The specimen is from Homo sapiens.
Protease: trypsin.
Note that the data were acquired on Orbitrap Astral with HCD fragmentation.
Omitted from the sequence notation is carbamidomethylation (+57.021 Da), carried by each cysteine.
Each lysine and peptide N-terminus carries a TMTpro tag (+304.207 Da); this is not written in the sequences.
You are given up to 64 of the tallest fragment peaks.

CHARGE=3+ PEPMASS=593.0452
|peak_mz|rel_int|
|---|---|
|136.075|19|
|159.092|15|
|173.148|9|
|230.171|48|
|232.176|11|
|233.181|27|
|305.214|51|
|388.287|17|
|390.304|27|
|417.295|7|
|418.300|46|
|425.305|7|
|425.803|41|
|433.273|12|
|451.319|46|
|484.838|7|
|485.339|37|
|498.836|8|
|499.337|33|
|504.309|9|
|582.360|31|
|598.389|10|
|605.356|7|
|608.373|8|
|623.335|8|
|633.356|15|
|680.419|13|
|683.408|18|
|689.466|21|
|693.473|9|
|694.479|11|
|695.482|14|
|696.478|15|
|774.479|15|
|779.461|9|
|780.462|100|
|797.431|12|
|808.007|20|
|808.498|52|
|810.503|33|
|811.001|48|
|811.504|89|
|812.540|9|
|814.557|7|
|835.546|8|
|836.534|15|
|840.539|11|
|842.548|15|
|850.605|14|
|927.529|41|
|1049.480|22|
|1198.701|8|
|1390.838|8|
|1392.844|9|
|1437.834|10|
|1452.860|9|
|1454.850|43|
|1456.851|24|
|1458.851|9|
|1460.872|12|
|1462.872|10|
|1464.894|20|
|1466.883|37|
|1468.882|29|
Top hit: IKFPTMK (prob. 0.99)
Monoisotopic mass: 1776.1153 Da; Precursor mass error: -0.9 ppm; Bonds covered: 6 of 6; Source protein: Neuroblast differentiation-associated protein AHNAK (AHNAK, Q09666); Position in protein: 304-310; Species: Homo sapiens; Precursor neutral mass: 1776.114 Da; Residues the ladder does not order: none
Peak labels: 451.319 (y1) | 582.360 (y2) | 683.408 (y3) | 780.462 (y4) | 927.529 (y5) | 680.419 (y6++) | 418.300 (b1) | 850.605 (b2) | 425.803 (b2++) | 499.337 (b3++) | 598.389 (b5++) | 417.295 (b2-NH3++) | 390.304 (a1) | 305.214 (tag ion)